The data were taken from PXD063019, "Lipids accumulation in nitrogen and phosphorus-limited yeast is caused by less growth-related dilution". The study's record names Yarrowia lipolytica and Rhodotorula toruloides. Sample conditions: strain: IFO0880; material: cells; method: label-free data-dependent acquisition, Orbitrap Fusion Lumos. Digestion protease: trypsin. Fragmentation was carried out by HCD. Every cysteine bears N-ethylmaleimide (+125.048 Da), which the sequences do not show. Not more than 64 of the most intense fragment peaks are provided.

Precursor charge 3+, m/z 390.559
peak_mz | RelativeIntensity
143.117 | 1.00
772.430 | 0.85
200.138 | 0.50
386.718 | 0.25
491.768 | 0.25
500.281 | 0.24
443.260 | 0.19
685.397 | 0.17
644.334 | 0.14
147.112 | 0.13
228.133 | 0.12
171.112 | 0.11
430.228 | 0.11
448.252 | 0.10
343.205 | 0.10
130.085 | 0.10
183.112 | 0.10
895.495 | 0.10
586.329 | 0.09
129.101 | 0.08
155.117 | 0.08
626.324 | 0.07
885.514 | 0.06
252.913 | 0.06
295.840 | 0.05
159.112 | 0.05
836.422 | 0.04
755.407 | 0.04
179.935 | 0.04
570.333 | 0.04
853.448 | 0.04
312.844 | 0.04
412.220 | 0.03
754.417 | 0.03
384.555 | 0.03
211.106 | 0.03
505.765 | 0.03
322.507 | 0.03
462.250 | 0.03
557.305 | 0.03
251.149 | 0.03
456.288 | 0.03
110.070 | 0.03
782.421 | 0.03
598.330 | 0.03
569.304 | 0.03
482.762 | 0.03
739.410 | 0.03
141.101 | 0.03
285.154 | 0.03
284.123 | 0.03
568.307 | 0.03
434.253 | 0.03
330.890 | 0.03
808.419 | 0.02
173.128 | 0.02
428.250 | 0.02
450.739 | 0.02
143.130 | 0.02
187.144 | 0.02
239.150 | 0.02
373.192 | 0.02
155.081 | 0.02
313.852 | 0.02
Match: GLNLSVRPGEK
Chance of being right: 0.99
Elemental formula: C50H88N16O16; Theoretical neutral mass: 1168.6564 Da; Share of listed intensity explained: 76%; Bond coverage: 7 of 10; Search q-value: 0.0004; Order not shown by the fragments: G1-L2, P8-E10
Identified fragments: 129.101 y(1)-H2O, 130.085 y(1)-NH3, 143.117 a(2), 147.112 y(1), 155.081 int PG, 171.112 b(2), 200.138 int LN-CO, 228.133 int LN, 284.123 int PGE, 285.154 b(3), 295.840 y(8)^3, 343.205 y(6)^2, 384.555 parent-H2O^3, 386.718 y(7)^2, 412.220 y(4)-H2O, 428.250 int LNLS, 430.228 y(4), 434.253 y(8)-H2O^2, 443.260 y(8)^2, 456.288 int LSVR, 491.768 y(9)-NH3^2, 500.281 y(9)^2, 569.304 y(5)-NH3, 586.329 y(5), 685.397 y(6), 754.417 y(7)-H2O, 755.407 y(7)-NH3, 772.430 y(7), 885.514 y(8)